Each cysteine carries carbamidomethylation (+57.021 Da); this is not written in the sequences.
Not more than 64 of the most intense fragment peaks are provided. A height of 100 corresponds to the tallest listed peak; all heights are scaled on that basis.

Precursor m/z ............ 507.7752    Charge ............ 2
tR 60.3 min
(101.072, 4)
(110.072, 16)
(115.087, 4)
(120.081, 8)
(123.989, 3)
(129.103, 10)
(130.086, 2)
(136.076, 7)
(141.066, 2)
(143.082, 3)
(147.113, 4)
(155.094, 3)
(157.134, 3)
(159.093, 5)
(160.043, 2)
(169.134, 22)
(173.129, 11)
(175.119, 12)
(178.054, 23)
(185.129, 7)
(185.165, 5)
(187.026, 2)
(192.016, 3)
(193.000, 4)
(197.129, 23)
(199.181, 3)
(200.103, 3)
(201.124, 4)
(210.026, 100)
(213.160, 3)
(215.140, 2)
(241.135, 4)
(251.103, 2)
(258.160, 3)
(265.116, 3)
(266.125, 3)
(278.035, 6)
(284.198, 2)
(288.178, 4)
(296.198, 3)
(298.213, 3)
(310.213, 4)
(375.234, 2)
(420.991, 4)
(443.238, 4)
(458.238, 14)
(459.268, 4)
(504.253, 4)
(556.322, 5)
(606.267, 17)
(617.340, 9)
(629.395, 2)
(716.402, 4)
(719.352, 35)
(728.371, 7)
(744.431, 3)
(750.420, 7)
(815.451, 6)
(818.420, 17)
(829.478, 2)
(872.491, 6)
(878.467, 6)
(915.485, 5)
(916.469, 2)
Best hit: VPVLGCVDR
Confidence in the match: very high, 99%
Modified residues: only the fixed ones
Elemental formula: C43H75N13O13S
Calculated monoisotopic mass: 1013.5328 Da
Intensity explained: 30%
Precursor neutral mass: 1013.536 Da
Residues whose order the peaks leave open: G5-D8
Marked peaks: 175.119 = y1 +R | 606.267 = y5 | 719.352 = y6 +L | 818.420 = y7 +V | 458.238 = y8(2+) +P | 197.129 = b2 +VP | 296.198 = b3 +V | 266.125 = y4-H2O(2+) | 169.134 = a2 | 310.213 = internal PVL

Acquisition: Enzyme used for proteolysis: trypsin. Instrument = Q Exactive.